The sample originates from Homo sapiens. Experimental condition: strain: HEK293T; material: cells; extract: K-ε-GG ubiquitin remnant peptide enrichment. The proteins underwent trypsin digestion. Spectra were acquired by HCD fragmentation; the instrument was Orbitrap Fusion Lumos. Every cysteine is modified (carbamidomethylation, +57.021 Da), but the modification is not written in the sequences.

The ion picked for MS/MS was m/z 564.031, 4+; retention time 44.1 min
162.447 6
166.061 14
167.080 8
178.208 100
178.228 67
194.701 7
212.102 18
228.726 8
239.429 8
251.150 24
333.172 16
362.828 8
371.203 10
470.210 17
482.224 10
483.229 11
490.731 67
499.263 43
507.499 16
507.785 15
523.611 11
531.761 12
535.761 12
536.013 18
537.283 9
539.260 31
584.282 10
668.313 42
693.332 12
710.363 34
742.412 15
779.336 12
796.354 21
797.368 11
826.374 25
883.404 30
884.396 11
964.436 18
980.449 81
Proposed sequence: IHIDRGPEEK(gg)PAQESNYR (0.90)
Elemental formula: C95H149N31O33
Theoretical neutral mass: 2252.0934 Da
Intensity explained: 20%
Backbone bonds with an ion: 6 of 17
Measured neutral mass: 2252.095 Da
Peak labels: {"668.313": "y5", "539.260": "y4", "251.150": "b2", "796.354": "y6", "964.436": "y8", "536.013": "y17^4 13C", "535.761": "y17^4", "779.336": "y6-17"}